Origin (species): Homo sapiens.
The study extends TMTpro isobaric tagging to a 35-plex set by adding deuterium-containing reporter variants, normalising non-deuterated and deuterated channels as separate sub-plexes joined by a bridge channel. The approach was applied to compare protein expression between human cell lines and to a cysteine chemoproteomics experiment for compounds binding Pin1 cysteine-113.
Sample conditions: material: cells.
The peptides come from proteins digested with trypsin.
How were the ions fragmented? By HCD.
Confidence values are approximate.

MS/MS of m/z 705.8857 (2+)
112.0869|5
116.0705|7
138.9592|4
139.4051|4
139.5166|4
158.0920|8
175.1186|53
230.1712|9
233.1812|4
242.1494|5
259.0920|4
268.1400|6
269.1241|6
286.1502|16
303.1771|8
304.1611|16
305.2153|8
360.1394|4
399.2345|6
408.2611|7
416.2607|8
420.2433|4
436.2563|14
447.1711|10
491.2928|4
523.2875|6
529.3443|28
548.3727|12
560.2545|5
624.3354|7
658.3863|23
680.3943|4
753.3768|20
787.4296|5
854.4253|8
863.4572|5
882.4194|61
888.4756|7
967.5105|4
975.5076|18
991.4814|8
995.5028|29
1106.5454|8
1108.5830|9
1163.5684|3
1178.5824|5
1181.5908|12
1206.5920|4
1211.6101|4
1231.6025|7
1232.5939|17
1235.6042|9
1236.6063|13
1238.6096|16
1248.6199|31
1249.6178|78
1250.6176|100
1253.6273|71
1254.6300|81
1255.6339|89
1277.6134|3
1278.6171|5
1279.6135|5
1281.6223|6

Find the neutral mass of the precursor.
1409.757 Da, calculated as (m/z − 1.00728) × 2.

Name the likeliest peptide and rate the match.
[TMTpro]-MSTEEIIQR [99%]

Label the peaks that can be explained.
- 112.0869: imm R-NH3
- 158.0920: y1-NH3
- 175.1186: y1
- 286.1502: y2-NH3
- 303.1771: y2
- 305.2153: intact tag
- 360.1394: internal TEE
- 399.2345: y3-NH3
- 408.2611: a1
- 416.2607: y3
- 436.2563: b1
- 447.1711: internal STEE
- 523.2875: b2
- 529.3443: y4
- 624.3354: b3
- 658.3863: y5
- 753.3768: b4
- 787.4296: y6
- 854.4253: a5
- 882.4194: b5
- 888.4756: y7
- 967.5105: a6
- 975.5076: y8
- 995.5028: b6
- 1108.5830: b7

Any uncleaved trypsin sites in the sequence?
No missed sites.

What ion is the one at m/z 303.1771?
The ion observed at m/z 303.1771 is y2. It represents the last 2 residues (QR), charge 1+.

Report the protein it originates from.
26S proteasome regulatory subunit 6A (PSMC3, P17980), residues 36 to 44.

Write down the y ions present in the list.
y1, y2, y3, y4, y5, y6, y7 and y8.